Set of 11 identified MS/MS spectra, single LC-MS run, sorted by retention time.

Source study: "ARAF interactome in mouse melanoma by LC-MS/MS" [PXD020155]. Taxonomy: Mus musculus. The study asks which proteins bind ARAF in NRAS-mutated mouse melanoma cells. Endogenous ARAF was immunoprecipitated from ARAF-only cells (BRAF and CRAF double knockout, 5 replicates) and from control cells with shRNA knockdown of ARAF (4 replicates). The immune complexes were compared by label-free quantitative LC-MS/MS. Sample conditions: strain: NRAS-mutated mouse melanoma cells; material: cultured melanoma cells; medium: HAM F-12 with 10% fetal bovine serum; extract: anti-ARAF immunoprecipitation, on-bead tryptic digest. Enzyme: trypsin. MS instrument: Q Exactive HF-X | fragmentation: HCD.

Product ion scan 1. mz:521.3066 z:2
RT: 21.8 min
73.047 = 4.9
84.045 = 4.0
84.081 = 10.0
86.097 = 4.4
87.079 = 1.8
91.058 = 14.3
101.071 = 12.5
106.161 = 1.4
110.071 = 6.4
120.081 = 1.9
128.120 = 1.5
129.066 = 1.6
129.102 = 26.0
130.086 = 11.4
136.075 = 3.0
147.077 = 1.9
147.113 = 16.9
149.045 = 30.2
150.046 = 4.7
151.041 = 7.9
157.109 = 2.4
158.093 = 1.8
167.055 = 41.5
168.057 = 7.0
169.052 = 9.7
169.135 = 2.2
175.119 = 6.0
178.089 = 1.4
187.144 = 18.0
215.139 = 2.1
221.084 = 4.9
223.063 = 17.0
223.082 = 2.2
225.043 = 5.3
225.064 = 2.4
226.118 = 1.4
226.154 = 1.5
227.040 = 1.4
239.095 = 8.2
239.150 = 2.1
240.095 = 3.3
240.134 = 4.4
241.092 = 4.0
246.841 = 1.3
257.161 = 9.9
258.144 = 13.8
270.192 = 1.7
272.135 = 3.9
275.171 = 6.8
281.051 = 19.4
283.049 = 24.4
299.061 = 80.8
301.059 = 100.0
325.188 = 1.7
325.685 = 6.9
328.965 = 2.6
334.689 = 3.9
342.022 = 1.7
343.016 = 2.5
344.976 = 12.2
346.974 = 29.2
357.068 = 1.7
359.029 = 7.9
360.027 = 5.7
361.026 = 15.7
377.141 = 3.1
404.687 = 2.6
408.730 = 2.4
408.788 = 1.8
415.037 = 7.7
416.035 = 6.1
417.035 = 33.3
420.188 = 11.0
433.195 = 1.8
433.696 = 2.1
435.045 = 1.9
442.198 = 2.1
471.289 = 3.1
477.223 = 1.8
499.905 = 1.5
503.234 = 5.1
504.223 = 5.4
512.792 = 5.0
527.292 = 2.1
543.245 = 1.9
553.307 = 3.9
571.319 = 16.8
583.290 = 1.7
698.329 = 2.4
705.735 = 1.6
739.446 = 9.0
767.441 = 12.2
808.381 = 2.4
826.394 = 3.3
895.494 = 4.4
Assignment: RLEATPVQK - 0.90
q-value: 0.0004 | Protein's organism: Mus musculus
Peak assignments:
147.11 y1
275.17 y2
471.29 y4
270.19 b2
571.32 b5
334.69 b6²⁺
767.44 b7
895.49 b8
129.10 y1-H2O
130.09 y1-NH3
257.16 y2-H2O
258.14 y2-NH3
553.31 b5-H2O
325.69 b6-H2O²⁺
739.45 a7
512.79 parent-NH3²⁺
84.05 imm. E-H2O
84.08 imm. K-NH3
86.10 imm. L/I
101.07 imm. Q

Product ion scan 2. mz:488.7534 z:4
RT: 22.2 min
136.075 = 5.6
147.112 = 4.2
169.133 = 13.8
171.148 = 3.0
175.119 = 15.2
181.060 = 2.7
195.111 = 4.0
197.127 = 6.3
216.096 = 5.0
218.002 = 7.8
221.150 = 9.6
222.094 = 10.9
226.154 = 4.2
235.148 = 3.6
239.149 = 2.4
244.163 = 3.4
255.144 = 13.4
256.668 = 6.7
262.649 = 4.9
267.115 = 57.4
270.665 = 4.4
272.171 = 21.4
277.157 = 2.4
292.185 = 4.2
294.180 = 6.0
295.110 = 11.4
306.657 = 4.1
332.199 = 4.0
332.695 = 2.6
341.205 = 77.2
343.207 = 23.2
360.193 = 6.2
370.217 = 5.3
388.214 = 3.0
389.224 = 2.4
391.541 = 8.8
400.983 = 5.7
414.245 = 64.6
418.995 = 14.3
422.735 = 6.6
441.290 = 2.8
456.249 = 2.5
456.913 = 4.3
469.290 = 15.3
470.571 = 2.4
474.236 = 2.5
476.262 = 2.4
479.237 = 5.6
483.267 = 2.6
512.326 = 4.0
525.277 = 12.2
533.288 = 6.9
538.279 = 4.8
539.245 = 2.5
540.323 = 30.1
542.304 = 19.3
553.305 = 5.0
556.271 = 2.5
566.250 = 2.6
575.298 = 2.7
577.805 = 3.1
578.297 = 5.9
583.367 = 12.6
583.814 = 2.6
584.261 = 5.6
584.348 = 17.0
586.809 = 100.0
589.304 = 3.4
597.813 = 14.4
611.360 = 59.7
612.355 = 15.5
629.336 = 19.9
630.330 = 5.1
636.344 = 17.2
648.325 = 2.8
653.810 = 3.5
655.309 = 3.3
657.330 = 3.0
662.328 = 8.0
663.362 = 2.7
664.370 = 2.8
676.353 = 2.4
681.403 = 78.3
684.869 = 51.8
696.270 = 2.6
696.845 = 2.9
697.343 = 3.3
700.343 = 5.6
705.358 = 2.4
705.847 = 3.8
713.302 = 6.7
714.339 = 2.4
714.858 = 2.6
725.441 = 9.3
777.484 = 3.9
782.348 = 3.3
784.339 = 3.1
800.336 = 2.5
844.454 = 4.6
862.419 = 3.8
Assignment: VRNVAAPKDNEESQAAPR - 0.99
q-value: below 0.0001 | Protein's organism: Mus musculus
Peak assignments:
175.12 y1
272.17 y2
343.21 y3
414.25 y4
542.30 y5
629.34 y6
370.22 b3
469.29 b4
235.15 b4²⁺
540.32 b5
270.67 b5²⁺
611.36 b6
533.29 b10²⁺
597.81 b11²⁺
662.33 b12²⁺
705.85 b13²⁺
255.14 y2-NH3
525.28 y5-NH3
306.66 y6-NH3²⁺
239.15 b2-NH3
589.30 b11-NH3²⁺
696.85 b13-H2O²⁺
697.34 b13-NH3²⁺
441.29 a4
512.33 a5
583.37 a6

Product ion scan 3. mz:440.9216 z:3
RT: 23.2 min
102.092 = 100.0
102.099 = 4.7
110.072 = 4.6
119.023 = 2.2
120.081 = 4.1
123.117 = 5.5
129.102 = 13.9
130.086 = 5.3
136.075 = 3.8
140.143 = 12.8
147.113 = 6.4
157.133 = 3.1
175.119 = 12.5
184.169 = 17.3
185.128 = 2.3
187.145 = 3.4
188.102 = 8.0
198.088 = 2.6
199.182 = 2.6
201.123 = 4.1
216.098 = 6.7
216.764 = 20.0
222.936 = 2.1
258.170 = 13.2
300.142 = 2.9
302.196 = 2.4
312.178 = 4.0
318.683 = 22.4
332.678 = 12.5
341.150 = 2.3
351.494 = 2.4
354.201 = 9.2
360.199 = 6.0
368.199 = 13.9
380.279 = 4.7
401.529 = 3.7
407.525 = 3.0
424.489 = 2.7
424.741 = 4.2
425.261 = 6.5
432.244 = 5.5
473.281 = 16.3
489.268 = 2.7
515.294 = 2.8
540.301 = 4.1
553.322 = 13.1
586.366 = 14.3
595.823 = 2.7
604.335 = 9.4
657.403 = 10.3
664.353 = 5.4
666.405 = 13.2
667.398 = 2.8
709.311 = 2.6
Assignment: IQREHALLNAR - 0.99
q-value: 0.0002 | Protein's organism: Mus musculus
Peak assignments:
175.12 y1
360.20 y3
473.28 y4
586.37 y5
657.40 y6
540.30 y9²⁺
604.34 y10²⁺
664.35 b5
332.68 b5²⁺
368.20 b6²⁺
424.74 b7²⁺
595.82 y10-NH3²⁺
110.07 imm. H

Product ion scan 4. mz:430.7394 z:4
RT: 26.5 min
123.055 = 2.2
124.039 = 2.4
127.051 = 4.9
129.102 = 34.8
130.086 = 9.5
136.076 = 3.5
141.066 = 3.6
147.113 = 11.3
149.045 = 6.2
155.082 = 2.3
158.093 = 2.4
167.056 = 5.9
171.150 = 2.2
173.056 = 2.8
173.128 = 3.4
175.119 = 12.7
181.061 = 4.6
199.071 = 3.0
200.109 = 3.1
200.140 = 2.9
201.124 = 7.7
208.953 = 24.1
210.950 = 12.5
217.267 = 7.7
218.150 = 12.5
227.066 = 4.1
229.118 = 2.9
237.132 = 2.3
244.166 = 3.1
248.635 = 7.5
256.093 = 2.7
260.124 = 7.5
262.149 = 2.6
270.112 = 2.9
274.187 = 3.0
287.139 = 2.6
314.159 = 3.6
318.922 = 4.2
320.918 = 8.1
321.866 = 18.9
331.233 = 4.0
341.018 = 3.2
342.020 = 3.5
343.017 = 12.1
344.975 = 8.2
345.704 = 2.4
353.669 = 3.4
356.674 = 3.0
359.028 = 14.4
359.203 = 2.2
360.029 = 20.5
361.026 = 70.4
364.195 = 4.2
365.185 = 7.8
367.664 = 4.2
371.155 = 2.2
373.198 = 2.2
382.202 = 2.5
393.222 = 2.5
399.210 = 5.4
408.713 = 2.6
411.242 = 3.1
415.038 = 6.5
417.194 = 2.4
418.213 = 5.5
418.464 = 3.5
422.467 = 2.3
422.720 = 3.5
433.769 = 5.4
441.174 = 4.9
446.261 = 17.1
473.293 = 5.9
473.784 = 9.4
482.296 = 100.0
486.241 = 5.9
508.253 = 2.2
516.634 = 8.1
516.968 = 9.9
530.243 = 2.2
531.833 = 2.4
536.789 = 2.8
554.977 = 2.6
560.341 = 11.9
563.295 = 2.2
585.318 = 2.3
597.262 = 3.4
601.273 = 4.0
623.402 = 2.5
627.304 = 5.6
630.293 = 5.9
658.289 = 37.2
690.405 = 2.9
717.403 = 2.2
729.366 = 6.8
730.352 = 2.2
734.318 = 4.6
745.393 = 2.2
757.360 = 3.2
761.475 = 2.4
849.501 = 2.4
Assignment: GDNRSAGVPSRVIHVR - 0.99
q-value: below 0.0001 | Protein's organism: Mus musculus
Peak assignments:
175.12 y1
274.19 y2
411.24 y3
623.40 y5
433.77 y7²⁺
482.30 y8²⁺
321.87 y8³⁺
531.83 y9²⁺
560.34 y10²⁺
516.63 y14³⁺
554.98 y15³⁺
173.06 b2
601.27 b6
658.29 b7
757.36 b8
158.09 y1-NH3
849.50 y7-NH3
473.29 y8-H2O²⁺
473.78 y8-NH3²⁺
630.29 a7
729.37 a8
690.41 internal PSRVIH
516.97 y14³⁺ M+1

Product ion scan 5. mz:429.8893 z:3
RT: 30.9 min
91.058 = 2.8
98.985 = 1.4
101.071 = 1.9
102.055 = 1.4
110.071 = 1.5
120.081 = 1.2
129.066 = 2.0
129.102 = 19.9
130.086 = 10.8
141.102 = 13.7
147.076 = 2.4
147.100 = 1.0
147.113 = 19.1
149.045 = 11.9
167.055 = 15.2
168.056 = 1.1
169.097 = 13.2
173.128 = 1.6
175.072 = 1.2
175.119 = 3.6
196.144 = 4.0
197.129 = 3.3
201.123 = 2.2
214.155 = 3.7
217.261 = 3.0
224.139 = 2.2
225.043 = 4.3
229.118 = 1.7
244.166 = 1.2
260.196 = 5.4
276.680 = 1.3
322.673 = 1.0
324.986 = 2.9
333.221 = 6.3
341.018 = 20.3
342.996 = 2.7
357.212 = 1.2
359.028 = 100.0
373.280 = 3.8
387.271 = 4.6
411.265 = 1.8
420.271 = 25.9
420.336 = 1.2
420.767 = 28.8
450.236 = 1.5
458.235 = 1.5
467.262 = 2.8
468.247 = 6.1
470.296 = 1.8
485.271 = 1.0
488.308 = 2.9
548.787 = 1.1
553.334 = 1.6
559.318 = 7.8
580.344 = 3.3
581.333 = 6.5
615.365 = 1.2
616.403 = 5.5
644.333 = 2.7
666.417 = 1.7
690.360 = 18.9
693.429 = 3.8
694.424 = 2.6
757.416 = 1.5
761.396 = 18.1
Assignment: SSQDLLSVHSSK - 0.90
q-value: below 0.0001 | Protein's organism: Mus musculus
Peak assignments:
147.11 y1
458.24 y4
322.67 y6²⁺
757.42 y7
175.07 b2
644.33 b6
129.10 y1-H2O
130.09 y1-NH3
548.79 y10-NH3²⁺
147.08 a2
101.07 imm. Q
110.07 imm. H

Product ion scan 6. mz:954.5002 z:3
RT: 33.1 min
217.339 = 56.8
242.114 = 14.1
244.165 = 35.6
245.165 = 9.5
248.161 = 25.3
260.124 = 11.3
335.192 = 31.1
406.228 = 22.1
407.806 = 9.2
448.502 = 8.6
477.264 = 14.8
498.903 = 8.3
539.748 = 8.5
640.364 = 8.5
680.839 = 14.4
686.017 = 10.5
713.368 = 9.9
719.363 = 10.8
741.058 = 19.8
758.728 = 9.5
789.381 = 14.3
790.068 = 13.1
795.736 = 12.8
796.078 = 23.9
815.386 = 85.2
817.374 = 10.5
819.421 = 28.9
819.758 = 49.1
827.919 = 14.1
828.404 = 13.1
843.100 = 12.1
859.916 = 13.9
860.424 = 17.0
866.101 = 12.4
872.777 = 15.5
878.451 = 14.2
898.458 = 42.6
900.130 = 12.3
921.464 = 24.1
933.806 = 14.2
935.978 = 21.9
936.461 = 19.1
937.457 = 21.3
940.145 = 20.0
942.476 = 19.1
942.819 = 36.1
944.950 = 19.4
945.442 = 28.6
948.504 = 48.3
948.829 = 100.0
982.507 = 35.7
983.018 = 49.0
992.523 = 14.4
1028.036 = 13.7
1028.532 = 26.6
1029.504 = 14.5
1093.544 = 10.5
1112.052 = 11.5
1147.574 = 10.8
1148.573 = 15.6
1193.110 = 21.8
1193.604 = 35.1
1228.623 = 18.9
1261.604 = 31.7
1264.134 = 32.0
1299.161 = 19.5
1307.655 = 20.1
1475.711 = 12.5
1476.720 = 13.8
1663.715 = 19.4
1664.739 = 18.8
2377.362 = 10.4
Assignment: LQRLEEEHRAALAHSEIATTQAASTK - 0.90
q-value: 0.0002 | Protein's organism: Mus musculus
Peak assignments:
248.16 y2
335.19 y3
406.23 y4
477.26 y5
878.45 y9
982.51 y19²⁺
640.36 b5
898.46 b7
935.98 b16²⁺
992.52 b17²⁺
1028.04 b18²⁺
1193.11 b21²⁺
1228.62 b22²⁺
1264.13 b23²⁺
1307.66 b24²⁺
819.42 b14-NH3²⁺
1299.16 b24-NH3²⁺
948.50 parent-H2O³⁺
948.83 parent-NH3³⁺
1028.53 b18²⁺ M+1
1193.60 b21²⁺ M+1
Likely co-fragmented peptide: STAATDVNGFKPSGSENPK/2 at m/z 953.96, with y2 244.17, b3 260.12, y8 815.39, y11 1147.57, y12 1261.60, y14 1475.71

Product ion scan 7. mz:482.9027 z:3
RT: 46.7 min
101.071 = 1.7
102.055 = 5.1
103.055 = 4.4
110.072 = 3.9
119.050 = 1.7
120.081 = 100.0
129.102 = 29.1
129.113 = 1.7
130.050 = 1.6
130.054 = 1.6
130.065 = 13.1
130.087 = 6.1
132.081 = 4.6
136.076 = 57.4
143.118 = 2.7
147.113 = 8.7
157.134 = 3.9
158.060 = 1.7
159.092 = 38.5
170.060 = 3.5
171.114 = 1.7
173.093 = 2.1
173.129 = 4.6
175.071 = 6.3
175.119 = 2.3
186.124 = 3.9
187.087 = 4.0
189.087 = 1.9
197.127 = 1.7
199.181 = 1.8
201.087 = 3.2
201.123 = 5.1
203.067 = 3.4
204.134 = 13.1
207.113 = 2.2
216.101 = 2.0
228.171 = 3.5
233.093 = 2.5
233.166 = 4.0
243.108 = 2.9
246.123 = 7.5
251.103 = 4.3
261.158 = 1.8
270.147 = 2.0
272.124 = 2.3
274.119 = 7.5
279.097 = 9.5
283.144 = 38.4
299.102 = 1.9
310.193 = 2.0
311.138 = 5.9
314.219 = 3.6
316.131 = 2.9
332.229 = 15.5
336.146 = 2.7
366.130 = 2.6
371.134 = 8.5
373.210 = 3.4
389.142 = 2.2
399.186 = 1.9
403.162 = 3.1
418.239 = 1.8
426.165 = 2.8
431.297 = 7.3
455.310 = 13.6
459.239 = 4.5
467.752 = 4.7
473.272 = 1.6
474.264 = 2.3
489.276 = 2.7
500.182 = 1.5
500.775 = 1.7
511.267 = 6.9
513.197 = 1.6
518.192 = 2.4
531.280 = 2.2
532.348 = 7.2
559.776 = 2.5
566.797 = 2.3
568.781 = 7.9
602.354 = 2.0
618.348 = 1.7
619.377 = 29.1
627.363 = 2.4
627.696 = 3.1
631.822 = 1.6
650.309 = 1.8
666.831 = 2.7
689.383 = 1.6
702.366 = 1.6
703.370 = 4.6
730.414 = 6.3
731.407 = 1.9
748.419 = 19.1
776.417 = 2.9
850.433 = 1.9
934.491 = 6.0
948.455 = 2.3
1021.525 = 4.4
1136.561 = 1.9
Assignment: FYDSWESTVKGK - 0.99
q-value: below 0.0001 | Protein's organism: Mus musculus
Peak assignments:
147.11 y1
204.13 y2
332.23 y3
431.30 y4
532.35 y5
619.38 y6
310.19 y6²⁺
748.42 y7
934.49 y8
467.75 y8²⁺
1021.53 y9
511.27 y9²⁺
1136.56 y10
568.78 y10²⁺
650.31 y11²⁺
311.14 b2
426.17 b3
513.20 b4
129.10 y1-H2O
130.09 y1-NH3
186.12 y2-H2O
314.22 y3-H2O
602.35 y6-NH3
730.41 y7-H2O
459.24 y8-NH3²⁺
559.78 y10-H2O²⁺
283.14 a2
173.13 internal TV-CO
175.07 internal DS-CO
189.09 internal ST
201.12 internal TV
203.07 internal DS
228.17 internal VK
246.12 internal SW-CO
251.10 internal YD-CO
274.12 internal SW
279.10 internal YD
316.13 internal WE
366.13 internal YDS
403.16 internal SWE
102.06 imm. E
120.08 imm. F
136.08 imm. Y
159.09 imm. W

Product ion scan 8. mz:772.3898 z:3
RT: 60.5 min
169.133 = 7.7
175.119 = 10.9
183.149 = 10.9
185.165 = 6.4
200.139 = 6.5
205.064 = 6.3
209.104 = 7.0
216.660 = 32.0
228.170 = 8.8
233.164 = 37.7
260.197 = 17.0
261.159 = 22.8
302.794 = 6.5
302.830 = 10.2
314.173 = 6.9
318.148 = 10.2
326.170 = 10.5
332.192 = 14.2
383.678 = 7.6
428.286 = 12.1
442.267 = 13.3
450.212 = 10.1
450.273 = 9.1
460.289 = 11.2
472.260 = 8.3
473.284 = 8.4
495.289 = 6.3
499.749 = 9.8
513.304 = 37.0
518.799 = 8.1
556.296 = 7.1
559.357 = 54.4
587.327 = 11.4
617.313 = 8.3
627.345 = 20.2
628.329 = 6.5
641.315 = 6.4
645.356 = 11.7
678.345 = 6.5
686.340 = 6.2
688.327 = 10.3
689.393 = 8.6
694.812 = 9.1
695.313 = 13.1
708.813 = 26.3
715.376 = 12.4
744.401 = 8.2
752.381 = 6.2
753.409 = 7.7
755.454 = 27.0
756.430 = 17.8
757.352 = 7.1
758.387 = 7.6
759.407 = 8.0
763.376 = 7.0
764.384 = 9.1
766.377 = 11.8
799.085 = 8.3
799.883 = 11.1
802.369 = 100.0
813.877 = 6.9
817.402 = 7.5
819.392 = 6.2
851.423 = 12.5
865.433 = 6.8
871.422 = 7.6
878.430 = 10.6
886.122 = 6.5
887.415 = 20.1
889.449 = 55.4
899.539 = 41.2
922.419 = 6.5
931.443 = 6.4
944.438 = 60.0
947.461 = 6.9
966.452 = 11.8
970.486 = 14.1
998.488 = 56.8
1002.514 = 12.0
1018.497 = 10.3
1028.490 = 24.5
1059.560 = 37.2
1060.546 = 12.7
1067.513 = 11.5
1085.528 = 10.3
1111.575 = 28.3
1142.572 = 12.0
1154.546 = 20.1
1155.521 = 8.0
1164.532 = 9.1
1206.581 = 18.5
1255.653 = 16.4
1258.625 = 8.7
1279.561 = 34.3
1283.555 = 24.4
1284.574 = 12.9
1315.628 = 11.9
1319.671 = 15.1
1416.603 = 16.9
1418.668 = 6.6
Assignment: FQREMETLEDHPIFNPAIK - 0.99
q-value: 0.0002 | Protein's organism: Mus musculus
Peak assignments:
260.20 y2
428.29 y4
689.39 y6
899.54 y8
450.27 y8²⁺
518.80 y9²⁺
922.42 b7
1164.53 b9
1279.56 b10
1416.60 b11
708.81 b11²⁺
757.35 b12²⁺
813.88 b13²⁺
887.42 b14²⁺
944.44 b15²⁺
1028.49 b17²⁺
766.38 parent-H2O³⁺

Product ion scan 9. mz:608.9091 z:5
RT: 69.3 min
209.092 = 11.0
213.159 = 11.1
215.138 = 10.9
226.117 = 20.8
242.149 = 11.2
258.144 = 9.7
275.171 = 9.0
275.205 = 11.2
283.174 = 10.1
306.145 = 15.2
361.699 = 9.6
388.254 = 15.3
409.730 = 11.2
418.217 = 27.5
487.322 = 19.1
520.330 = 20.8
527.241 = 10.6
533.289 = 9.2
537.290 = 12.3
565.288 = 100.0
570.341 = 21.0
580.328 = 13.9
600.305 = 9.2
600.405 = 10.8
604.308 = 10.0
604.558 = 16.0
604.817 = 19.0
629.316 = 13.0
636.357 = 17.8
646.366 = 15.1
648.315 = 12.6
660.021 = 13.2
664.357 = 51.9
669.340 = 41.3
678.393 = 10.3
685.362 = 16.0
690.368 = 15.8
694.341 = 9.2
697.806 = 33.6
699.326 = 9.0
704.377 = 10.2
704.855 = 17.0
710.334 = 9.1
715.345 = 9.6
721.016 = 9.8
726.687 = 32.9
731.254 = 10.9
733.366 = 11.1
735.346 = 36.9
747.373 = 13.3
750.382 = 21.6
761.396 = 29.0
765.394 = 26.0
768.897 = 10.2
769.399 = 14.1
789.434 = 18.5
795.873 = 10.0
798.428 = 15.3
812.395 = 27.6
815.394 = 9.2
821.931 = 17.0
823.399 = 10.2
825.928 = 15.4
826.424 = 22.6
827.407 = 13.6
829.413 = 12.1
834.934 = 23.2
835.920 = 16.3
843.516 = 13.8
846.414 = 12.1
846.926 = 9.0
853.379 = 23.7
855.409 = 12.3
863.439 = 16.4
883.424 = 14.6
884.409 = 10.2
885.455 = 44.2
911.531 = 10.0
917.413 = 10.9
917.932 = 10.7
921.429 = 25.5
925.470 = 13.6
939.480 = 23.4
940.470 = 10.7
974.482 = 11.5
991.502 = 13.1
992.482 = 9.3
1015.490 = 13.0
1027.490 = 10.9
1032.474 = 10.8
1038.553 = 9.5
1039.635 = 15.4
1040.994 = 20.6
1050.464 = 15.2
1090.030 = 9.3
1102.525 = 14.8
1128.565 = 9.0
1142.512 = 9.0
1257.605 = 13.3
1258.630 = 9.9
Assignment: GQSVHQLLPPTYRDVWLEWSDEEKK - 0.90
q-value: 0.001 | Protein's organism: Mus musculus
Peak assignments:
275.21 y2
533.29 y4
648.32 y5
735.35 y6
921.43 y7
1050.46 y8
992.48 y15²⁺
1040.99 y16²⁺
694.34 y16³⁺
726.69 y17³⁺
750.38 b7
939.48 b16²⁺
664.36 b17³⁺
769.40 b19³⁺
258.14 y4-H2O²⁺
1032.47 y8-H2O
733.37 b7-NH3

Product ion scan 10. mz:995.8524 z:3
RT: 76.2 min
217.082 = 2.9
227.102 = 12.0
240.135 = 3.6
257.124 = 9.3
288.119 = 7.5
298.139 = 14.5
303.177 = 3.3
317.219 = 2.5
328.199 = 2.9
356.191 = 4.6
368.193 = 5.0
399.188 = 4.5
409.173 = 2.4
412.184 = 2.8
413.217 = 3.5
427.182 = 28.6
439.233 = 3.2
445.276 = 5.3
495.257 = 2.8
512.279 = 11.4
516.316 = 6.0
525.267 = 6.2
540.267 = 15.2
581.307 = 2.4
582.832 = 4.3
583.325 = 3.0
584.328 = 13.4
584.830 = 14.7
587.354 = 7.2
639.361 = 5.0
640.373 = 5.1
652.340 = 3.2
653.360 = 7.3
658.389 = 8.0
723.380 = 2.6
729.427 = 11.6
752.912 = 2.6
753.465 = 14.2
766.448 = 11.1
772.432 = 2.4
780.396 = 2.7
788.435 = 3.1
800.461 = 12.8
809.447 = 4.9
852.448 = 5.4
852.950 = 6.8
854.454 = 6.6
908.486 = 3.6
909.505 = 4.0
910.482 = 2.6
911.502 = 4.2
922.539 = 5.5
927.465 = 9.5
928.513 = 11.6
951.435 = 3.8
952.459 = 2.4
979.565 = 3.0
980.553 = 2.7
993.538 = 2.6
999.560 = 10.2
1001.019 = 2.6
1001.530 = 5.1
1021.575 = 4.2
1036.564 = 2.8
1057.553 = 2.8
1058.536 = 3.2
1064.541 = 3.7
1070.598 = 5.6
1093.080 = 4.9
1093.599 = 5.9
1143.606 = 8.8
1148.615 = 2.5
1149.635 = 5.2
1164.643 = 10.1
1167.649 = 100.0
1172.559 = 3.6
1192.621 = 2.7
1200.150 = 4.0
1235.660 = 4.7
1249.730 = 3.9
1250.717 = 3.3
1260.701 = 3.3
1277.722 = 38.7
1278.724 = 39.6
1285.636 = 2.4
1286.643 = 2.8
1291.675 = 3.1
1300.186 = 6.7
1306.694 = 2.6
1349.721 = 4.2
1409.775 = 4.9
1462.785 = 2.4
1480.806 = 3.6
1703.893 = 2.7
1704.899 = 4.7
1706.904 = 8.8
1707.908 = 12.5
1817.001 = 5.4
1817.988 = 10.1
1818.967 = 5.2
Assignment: TDAVEALTALNHYQIRVPNGSNPYTLK - 0.90
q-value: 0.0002 | Protein's organism: Mus musculus
Peak assignments:
1001.02 y17²⁺
1057.55 y18²⁺
1093.08 y19²⁺
1143.61 y20²⁺
1200.15 y21²⁺
1235.66 y22²⁺
1300.19 y23²⁺
1349.72 y24²⁺
217.08 b2
288.12 b3
1291.68 y23-NH3²⁺

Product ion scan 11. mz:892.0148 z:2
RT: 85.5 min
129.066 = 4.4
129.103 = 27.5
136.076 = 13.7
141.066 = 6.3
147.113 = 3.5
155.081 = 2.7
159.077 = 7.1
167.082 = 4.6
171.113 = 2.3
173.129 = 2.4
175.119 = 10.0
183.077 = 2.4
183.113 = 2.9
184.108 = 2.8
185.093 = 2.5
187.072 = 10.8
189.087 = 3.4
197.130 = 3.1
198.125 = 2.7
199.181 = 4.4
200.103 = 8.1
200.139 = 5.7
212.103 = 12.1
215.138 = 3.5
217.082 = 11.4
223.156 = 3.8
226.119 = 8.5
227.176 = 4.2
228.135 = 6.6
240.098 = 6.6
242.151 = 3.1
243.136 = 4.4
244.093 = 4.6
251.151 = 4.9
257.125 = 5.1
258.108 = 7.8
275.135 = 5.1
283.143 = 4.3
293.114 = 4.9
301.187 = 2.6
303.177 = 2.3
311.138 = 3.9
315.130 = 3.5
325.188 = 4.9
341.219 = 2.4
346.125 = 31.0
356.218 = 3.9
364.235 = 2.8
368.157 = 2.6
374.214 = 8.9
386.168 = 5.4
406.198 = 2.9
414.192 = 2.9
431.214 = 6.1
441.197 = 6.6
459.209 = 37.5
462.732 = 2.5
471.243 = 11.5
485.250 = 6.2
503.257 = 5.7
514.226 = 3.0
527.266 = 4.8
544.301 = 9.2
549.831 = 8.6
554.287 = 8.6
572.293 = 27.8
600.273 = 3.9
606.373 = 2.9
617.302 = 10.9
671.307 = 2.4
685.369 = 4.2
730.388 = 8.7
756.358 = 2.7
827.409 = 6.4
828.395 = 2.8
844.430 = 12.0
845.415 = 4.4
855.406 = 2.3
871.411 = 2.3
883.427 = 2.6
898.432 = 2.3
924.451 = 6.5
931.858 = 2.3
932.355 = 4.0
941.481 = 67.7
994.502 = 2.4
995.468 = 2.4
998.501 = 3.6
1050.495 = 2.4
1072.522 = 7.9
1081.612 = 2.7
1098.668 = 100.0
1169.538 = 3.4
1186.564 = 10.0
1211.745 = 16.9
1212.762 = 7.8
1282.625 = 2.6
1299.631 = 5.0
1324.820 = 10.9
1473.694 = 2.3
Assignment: SEEILIPTEIIEKLR - 0.90
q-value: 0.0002 | Protein's organism: Mus musculus
Peak assignments:
175.12 y1
549.83 y9²⁺
1211.75 y10
606.37 y10²⁺
1324.82 y11
217.08 b2
346.13 b3
459.21 b4
572.29 b5
441.20 b4-H2O
554.29 b5-H2O
994.50 b9-H2O
189.09 a2
431.21 a4
544.30 a5
356.22 internal EIL